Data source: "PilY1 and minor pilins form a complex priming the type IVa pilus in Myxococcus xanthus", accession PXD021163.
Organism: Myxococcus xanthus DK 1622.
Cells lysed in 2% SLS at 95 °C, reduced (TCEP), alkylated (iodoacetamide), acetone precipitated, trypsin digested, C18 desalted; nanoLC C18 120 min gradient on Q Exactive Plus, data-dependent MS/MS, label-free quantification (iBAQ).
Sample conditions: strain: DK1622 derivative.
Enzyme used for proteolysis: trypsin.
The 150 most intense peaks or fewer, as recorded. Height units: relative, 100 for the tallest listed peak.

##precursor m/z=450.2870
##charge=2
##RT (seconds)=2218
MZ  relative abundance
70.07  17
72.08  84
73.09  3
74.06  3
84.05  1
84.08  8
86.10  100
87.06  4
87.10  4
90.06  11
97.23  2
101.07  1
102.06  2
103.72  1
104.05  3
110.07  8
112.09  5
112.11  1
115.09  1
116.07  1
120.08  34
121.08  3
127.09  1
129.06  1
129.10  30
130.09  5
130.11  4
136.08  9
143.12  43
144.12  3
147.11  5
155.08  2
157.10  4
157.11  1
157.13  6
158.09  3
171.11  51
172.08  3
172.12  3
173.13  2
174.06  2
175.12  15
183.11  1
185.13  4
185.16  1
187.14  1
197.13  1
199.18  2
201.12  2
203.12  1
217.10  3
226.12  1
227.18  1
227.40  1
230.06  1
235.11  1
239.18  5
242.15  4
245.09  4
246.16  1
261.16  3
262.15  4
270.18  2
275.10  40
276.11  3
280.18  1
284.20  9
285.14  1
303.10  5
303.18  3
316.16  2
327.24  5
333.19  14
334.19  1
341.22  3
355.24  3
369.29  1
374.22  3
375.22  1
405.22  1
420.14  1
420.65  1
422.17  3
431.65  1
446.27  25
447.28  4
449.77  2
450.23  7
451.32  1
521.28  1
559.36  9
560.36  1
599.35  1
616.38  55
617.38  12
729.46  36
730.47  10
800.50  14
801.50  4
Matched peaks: 175.12 is y1; 262.15 is y2; 333.19 is y3; 446.27 is y4; 559.36 is y5; 280.18 is y5++; 616.38 is y6; 729.46 is y7; 800.50 is y8; 171.11 is b2; 284.20 is b3; 341.22 is b4; 157.11 is y1-H2O; 158.09 is y1-NH3; 316.16 is y3-NH3; 599.35 is y6-NH3; 143.12 is a2; 157.13 is int AL-CO; 185.13 is int AL; 199.18 is int LL-CO; 227.18 is int LL; 242.15 is int ALG; 355.24 is int ALGL; 72.08 is immonium V; 86.10 is immonium L/I; 112.09 is immonium R-NH3; 73.09 is immonium V 13C; 87.10 is immonium L/I 13C; 144.12 is a2 13C; 172.12 is b2 13C; 334.19 is y3 13C; 447.28 is y4 13C; 560.36 is y5 13C; 617.38 is y6 13C; 730.47 is y7 13C; 801.50 is y8 13C
Potential peptides:
1. VALGLLASR, 0.99
Modifications: none; Molecular formula: C40H74N12O11; Theoretical neutral mass: 898.5600 Da; Intensity explained: 66%; Cleavages seen: 8 of 8; Protein: Thiamine-monophosphate kinase (thiL, Q1CXQ9); Protein positions: 189-197; Taxon: Myxococcus xanthus; Observed mass: 898.559 Da; Stretches of unproven order: none